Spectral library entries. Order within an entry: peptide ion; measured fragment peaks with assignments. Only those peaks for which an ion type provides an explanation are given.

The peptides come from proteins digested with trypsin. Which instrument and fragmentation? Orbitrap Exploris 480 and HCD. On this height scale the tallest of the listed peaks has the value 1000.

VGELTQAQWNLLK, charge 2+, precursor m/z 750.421
(102.056,169) [imm E] (129.103,336) [a(2)] (130.087,97) [y(1)-17] (147.114,230) [y(1)]
(157.098,383) [b(2)] (260.197,231) [y(2)] (286.142,902) [b(3)] (300.158,276) [int. GEL]
(371.231,161) [a(4)] (373.285,107) [y(3)] (399.227,99) [b(4)] (482.268,113) [b(5)-18]
(487.330,283) [y(4)] (610.322,82) [b(6)-18] (673.403,382) [y(5)] (801.469,299) [y(6)]
(872.506,811) [y(7)] (983.539,288) [y(8)-17] (1000.560,681) [y(8)] (1084.583,129) [y(9)-17]
(1101.615,1000) [y(9)] (1214.686,194) [y(10)]
Estimated probability: 0.99

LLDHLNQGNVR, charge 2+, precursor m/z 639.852
(110.072,1000) [imm H] (175.119,308) [y(1)] (199.181,193) [a(2)] (227.177,108) [b(2)]
(366.179,977) [int. LDH] (371.203,384) [y(3)-17] (445.249,208) [y(4)] (451.268,201) [a(4)]
(469.253,570) [y(8)^2] (479.262,150) [b(4)] (526.767,535) [y(9)^2] (574.802,94) [y(10)-17^2]
(583.309,238) [y(10)^2] (592.345,174) [b(5)] (631.327,454) [precursor-17^2] (670.321,115) [y(6)-17]
(687.357,755) [y(6)] (706.391,113) [b(6)] (800.444,598) [y(7)] (937.494,260) [y(8)]
(1052.522,384) [y(9)]
Estimated probability: 0.99

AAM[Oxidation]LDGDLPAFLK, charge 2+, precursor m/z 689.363
(104.054,404) [imm M] (115.088,127) [a(2)] (120.082,385) [imm F] (129.103,1000) [y(1)-18]
(143.083,126) [b(2)] (147.114,281) [y(1)] (260.197,158) [y(2)] (290.120,480) [b(3)]
(332.166,482) [int. AM[Oxidation]L] (401.167,168) [int. LDGD] (575.356,643) [y(5)] (657.362,202) [precursor-64^2]
(860.489,471) [y(8)] (975.534,796) [y(9)] (1088.604,476) [y(10)]
Estimated probability: 0.99

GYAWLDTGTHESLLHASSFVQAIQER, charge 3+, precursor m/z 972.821
(110.072,350) [imm H] (120.082,163) [imm F] (136.077,168) [imm Y] (159.093,789) [imm W]
(175.121,238) [y(1)] (193.098,397) [a(2)] (221.093,387) [b(2)] (230.130,127) [int. AW-28]
(258.125,134) [int. AW] (292.129,524) [b(3)] (432.225,215) [y(3)] (450.215,246) [a(4)]
(478.213,289) [b(4)] (591.298,130) [b(5)] (616.346,146) [y(5)] (686.859,290) [y(12)^2]
(744.405,396) [y(6)] (843.469,328) [y(7)] (876.924,148) [b(16)^2] (899.459,205) [y(16)-17^2]
(967.161,270) [precursor-17^3] (976.508,219) [y(17)^2] (990.534,156) [y(8)] (1027.036,114) [y(18)^2]
(1055.542,238) [y(19)^2] (1056.047,376) [y(19)^2 iso1] (1077.571,225) [y(9)] (1106.070,500) [y(20)^2]
(1154.578,152) [y(21)-18^2] (1163.579,1000) [y(21)^2] (1211.619,158) [y(22)-17^2] (1220.126,735) [y(22)^2]
(1235.653,506) [y(11)] (1313.166,213) [y(23)^2] (1348.690,118) [y(24)^2] (1372.708,300) [y(12)]
(1544.750,131) [b(14)] (1545.743,141) [b(14) iso1]
Estimated probability: 0.99

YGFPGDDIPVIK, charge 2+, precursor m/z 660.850
(120.081,931) [imm F] (127.087,38) [int. PG-28] (129.103,74) [y(1)-18] (130.087,32) [y(1)-17]
(136.077,189) [imm Y] (147.114,90) [y(1)] (155.082,331) [int. PG] (193.098,29) [a(2)]
(221.093,231) [b(2)] (260.199,66) [y(2)] (270.111,20) [int. PGD] (310.215,38) [int. IPV]
(368.164,49) [b(3)] (385.137,100) [int. PGDD] (456.321,382) [y(4)] (477.272,1000) [y(9)^2]
(498.223,120) [int. PGDDI] (550.806,102) [y(10)^2] (569.404,107) [y(5)] (652.331,22) [precursor-17^2]
(684.433,38) [y(6)] (799.463,62) [y(7)] (856.485,284) [y(8)] (953.534,738) [y(9)]
(1157.627,52) [y(11)]
Estimated probability: 0.99